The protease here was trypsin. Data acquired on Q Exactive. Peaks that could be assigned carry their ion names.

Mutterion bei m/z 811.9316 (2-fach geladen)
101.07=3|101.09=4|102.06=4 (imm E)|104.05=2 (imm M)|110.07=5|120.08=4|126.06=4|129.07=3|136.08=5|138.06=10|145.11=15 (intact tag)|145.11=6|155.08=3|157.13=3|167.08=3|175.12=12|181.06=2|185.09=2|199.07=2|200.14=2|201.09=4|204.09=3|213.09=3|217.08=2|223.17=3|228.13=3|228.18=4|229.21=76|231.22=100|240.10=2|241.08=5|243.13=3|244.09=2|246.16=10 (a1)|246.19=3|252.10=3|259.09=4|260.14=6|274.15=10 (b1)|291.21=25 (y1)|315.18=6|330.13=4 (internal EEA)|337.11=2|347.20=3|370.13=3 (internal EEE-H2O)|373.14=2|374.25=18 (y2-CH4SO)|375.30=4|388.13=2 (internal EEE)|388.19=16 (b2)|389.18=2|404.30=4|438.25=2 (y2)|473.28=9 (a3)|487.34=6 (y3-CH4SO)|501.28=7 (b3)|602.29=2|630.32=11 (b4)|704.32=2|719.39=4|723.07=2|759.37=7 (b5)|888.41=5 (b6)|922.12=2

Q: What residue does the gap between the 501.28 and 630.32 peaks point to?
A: Gap of 129.04 observed, consistent with residue mass 129.04 for glutamate (E).

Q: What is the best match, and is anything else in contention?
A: [iTRAQ4plex]-ENLEEEAIIM[Oxidation]K[iTRAQ4plex], probability 0.99

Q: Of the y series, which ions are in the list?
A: y1 and y2.

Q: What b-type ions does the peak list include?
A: b1, b2, b3, b4, b5 and b6.

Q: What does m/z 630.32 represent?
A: That's b4 at m/z 630.32, in other words the first 4 residues (ENLE), charge 1+.

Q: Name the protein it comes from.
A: NADH dehydrogenase [ubiquinone] 1 alpha subcomplex subunit 13 (Ndufa13, Q9ERS2), residues 89 to 99.